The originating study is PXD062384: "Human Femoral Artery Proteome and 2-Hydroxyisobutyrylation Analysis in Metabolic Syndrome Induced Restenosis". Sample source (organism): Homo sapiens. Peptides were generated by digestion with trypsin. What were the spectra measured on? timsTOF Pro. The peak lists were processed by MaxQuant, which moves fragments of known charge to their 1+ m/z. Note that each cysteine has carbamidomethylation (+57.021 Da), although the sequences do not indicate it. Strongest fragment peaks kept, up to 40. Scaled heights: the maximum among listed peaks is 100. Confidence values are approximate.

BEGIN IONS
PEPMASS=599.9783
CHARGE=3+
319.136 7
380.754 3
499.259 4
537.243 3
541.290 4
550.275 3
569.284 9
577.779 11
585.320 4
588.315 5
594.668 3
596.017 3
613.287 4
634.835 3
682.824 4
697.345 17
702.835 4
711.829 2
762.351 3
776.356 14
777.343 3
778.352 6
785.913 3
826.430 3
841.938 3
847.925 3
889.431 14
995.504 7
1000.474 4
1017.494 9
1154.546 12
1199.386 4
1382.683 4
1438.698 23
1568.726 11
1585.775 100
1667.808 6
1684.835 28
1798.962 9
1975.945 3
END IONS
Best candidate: IVFGNIHQIYDWHR
Chance of being right: 99%
Alternatives: none found
PTMs: none
Elemental formula: C85H120N24O20
Precursor error: +1.1 ppm
Protein: Triple functional domain protein (TRIO, O75962)
Protein positions: 2014-2027
Residues the ladder does not order: G4-I6, D11-R14
Fragment matches: y12 (1585.775); y13 (1684.835); y11 (1438.698); y5 (776.356); y6 (889.431); y8 (1154.546); y8(2+) (577.779); y12-NH3 (1568.726); y7 (1017.494); y13-NH3 (1667.808); y4 (613.287); y7-NH3 (1000.474); y10-NH3(2+) (682.824)